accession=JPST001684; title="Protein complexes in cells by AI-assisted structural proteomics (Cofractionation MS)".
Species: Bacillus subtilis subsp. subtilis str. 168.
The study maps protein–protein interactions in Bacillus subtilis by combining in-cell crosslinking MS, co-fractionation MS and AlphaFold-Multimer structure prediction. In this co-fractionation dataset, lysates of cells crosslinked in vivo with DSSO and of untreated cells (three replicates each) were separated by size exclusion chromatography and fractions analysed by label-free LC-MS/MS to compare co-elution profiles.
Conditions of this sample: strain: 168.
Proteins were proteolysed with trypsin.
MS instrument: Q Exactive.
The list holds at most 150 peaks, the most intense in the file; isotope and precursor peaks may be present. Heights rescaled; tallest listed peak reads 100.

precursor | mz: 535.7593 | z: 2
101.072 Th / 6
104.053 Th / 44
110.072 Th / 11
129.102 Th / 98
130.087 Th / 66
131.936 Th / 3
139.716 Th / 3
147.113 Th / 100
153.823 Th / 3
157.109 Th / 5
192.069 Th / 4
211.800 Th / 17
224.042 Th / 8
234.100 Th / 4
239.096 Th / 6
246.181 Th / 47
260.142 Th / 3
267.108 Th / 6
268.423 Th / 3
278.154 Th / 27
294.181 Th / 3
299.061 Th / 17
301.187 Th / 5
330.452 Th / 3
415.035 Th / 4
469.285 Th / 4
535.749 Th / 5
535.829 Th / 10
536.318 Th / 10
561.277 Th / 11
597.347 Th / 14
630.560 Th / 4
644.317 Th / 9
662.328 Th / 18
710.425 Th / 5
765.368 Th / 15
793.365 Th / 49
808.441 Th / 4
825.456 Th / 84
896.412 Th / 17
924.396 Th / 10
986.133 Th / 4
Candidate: RFQETMMK
Chance of being right: 99%
Error: -0.8 ppm | Explained intensity: 62% | Protein match: Probable 3-hydroxyacyl-CoA dehydrogenase (fadN, O32178) | Location: 560-567
Peaks accounted for: Q immonium 101.072, M immonium 104.053, y1-H2O 129.102, y1-NH3 130.087, y1 147.113, y2-H2O 260.142, y2 278.154, b4 561.277, b5-H2O 644.317, b5 662.328, a6 765.368, b6 793.365, y7-H2O 896.412, b7 924.396